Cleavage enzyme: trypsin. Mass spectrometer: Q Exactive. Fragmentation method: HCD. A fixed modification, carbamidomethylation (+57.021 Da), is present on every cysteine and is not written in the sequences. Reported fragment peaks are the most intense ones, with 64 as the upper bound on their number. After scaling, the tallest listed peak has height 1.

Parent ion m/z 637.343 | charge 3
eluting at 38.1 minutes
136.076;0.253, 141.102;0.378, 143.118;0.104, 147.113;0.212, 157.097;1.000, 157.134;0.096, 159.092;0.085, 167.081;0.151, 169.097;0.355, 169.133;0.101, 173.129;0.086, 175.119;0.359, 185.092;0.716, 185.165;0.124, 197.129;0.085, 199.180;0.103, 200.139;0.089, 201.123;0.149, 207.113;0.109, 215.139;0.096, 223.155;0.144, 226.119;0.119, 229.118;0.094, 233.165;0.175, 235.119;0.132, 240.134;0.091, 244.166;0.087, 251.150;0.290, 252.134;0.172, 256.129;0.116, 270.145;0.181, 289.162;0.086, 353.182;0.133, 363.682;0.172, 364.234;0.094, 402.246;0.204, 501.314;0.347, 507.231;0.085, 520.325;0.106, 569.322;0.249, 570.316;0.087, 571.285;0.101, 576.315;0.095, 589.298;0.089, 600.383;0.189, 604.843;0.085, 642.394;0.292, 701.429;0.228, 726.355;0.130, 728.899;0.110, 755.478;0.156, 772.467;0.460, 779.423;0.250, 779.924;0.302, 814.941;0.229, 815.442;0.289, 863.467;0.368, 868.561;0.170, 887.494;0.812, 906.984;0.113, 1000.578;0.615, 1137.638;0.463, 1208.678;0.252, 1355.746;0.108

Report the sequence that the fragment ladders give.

The precursor appears at m/z 637.343 with charge 3+; its neutral mass is 1909.007 Da.

y series read C-terminus first; origin at water plus a proton (19.018):
y1 175.119: +156.101 = R
y2 289.162: +114.043 = N
y3 402.246: +113.084 = L/I
y4 501.314: +99.068 = V
y5 600.383: +99.069 = V
y6 701.429: +101.046 = T
y7 772.467: +71.038 = A
y8 887.494: +115.027 = D
y9 1000.578: +113.084 = L/I
y10 1137.638: +137.060 = H
y11 1208.678: +71.040 = A
y12 1355.746: +147.068 = F
Intact peptide (MH+) less the final y ion: 554.27 = a gap that this step does not resolve

We read the b series from the N-terminus, starting from a proton (1.007):
b2 185.092: +184.085 = perhaps P + S (order unknown)
b4 353.182: +168.090 = perhaps A + P (order unknown)

From b 353.182, y 1355.746 and the neutral mass: 202.09 = perhaps A + M, or T + T (order unknown)

Sequence with mass gaps: [184.085 Da][168.090 Da][202.09 Da]FAHLDATVVLNR. Read L as L or I.

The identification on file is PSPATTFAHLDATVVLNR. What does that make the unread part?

- PS: calculated 184.085, observed 184.085
- PA: calculated 168.090, observed 168.090
- TT: calculated 202.095, observed 202.09
Calculated mass 1909.006 Da; observed 1909.007 Da.

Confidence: confident, 99%
Peak identities: PA-CO internal (141.102), a2 (157.097), b2-H2O (167.081), PA internal (169.097), TV-CO internal (173.129), y1 (175.119), b2 (185.092), TV internal (201.123), HL-CO internal (223.155), LD internal (229.118), HL internal (251.150), PAT-H2O internal (252.134), SPA internal (256.129), PAT internal (270.145), y2 (289.162), b4 (353.182), y3 (402.246), y4 (501.314), y10(2+) (569.322), PATTFA internal (589.298), y5 (600.383), y11(2+) (604.843), y6 (701.429), y13(2+) (728.899), y7 (772.467), y14(2+) (779.423), y14(2+) 13C (779.924), y15(2+) (814.941), y15(2+) 13C (815.442), y16(2+) (863.467), y8 (887.494), y17(2+) (906.984), y9 (1000.578), y10 (1137.638), y11 (1208.678), y12 (1355.746)